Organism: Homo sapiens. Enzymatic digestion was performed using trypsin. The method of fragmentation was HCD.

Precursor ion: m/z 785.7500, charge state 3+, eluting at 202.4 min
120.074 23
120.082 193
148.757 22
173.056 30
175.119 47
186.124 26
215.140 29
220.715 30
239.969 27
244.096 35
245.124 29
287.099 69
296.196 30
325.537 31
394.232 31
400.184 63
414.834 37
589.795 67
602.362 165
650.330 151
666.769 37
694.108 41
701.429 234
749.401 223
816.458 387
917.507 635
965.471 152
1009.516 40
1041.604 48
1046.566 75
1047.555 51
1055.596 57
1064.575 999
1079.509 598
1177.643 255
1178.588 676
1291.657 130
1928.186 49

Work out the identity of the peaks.
175.119 y1
602.362 y5
701.429 y6
816.458 y7
917.507 y8
1064.575 y9
1177.643 y10
173.056 b1
287.099 b2
400.184 b3
650.330 b5
749.401 b6
965.471 b8
1079.509 b9
1178.588 b10
589.795 b10 2+
1291.657 b11
1046.566 y9-H2O
1047.555 y9-NH3
120.082 immonium F

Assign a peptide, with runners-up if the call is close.
* (carb)-ENILHVSENVIFTDVNSILR - 99%

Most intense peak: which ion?
Ion: y9. m/z: 1064.575. Corresponds to the last 9 residues (FTDVNSILR), charge 1+.

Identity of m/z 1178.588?
m/z 1178.588 is b10: the first 10 residues (ENILHVSENV), charge 1+.

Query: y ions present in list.
y1, y5, y6, y7, y8, y9 and y10.

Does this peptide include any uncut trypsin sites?
No missed sites.